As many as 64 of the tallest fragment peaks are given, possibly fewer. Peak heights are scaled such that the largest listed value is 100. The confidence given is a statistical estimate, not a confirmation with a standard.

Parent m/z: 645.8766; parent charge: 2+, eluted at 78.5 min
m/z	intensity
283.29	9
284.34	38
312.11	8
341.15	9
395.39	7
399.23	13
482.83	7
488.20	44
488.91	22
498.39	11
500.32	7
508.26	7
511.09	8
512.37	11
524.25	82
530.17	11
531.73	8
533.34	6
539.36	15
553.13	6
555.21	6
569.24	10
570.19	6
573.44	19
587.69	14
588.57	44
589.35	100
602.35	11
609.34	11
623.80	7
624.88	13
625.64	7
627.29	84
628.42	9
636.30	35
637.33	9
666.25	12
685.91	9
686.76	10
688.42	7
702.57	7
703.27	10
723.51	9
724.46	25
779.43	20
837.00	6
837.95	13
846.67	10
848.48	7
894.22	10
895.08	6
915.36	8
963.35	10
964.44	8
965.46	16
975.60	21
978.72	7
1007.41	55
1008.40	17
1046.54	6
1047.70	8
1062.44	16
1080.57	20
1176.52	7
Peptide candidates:
- IPDQLVILDMK[+6.0201], probability 0.99
PTMs: a heavy SILAC label on K11
Precursor error: +2.0 ppm
Backbone bonds with an ion: 8 of 10
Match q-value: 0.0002
Source protein: Transmembrane emp24 domain-containing protein 10 (Tmed10, Q9D1D4)
Organism: Mus musculus
Observed mass: 1289.739 Da
Matched peaks: 284.34 y_2 | 399.23 y_3 | 512.37 y_4 | 589.35 y_10++ | 666.25 b_6 | 724.46 y_6 | 779.43 b_7 | 965.46 y_8 | 1007.41 b_9 | 1008.40 b_9 isotope | 1080.57 y_9

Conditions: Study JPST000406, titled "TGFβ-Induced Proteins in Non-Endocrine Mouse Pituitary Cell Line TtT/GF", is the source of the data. This one is from Mus musculus. Recorded for this sample: strain: TtT/GF; material: cultured cells; silac mix: vehicle (light) and SB431542 TGFβ receptor I inhibitor (heavy); fraction: fraction 2. Digestion was done with trypsin. Spectrometer: LTQ Orbitrap. Fragment m/z values are accurate only to about 0.5.